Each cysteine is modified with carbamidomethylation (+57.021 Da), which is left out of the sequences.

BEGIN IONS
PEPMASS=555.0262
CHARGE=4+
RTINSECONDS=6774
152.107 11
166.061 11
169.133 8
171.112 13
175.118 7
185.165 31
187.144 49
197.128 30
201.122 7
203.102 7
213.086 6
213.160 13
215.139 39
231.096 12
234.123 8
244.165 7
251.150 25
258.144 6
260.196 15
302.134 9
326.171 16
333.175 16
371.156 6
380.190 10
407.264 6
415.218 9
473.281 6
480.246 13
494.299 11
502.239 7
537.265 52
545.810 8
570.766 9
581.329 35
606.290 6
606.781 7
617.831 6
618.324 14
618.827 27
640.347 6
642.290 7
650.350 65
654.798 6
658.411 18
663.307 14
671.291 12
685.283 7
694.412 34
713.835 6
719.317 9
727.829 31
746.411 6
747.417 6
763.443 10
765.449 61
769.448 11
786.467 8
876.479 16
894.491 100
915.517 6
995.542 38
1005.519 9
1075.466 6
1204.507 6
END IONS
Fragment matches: 650.350 is y6, 537.265 is y5, 727.829 is b13^2, 251.150 is b2, 333.175 is y3, 663.307 is b12^2, 480.246 is y4, 763.443 is y7, 380.190 is b3, 719.317 is b13-NH3^2, 570.766 is b10^2, 642.290 is b5, 606.290 is b11^2, 371.156 is int. PGTD, 654.798 is b12-NH3^2, 746.411 is y7-NH3, 258.144 is y2-H2O
Peptide: IHEDFKPGTDANEILGFGEK
Conf.: 99%
Molecular formula: C99H149N25O33
Theoretical neutral mass: 2216.0750 Da
Mass error: +0.3 ppm
Backbone bonds with an ion: 11 of 19
Protein match: Phenylalanine--tRNA ligase beta subunit (pheT, O67620)
Location: 136-155
Stretches of unproven order: I1-H2, D4-F5, K6-D10, G18-K20

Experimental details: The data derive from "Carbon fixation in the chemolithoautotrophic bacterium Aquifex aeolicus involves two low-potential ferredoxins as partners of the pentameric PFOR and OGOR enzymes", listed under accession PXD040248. The sample derives from Aquifex aeolicus. Sample details: strain: VF5; material: cells; medium: SME mineral medium with thiosulfate under H2/CO2; time: late exponential phase; extract: total protein extract (5% SDS), S-Trap digestion. Proteins were cut into peptides with trypsin. Spectra from Q Exactive, fragmentation method HCD.